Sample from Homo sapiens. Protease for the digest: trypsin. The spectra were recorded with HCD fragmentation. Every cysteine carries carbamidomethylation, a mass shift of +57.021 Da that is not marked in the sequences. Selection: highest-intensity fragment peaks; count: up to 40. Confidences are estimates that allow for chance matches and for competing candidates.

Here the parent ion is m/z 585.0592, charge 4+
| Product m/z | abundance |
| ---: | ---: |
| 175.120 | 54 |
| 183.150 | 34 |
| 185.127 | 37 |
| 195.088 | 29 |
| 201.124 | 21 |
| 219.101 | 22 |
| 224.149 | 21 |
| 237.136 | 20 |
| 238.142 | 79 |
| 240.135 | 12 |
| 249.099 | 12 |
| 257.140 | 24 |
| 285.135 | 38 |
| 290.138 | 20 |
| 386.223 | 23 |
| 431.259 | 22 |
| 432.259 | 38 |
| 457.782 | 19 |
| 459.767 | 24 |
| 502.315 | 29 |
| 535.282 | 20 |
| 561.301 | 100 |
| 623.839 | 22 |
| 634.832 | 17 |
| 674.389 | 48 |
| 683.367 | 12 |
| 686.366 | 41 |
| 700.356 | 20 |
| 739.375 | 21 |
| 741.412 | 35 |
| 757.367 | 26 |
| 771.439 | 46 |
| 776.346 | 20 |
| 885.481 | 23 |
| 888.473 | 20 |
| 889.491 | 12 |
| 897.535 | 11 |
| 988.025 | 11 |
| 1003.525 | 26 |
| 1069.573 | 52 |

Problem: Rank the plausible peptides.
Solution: KVHFFTQDHKPSNPLEKER (prob. 0.99)

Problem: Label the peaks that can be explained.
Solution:
175.120,y(1)
386.223,y(6)++
432.259,y(3)
535.282,y(9)++
561.301,y(4)
634.832,b(10)++
674.389,y(5)
683.367,b(11)++
771.439,y(6)
885.481,y(7)
888.473,b(7)
1069.573,y(9)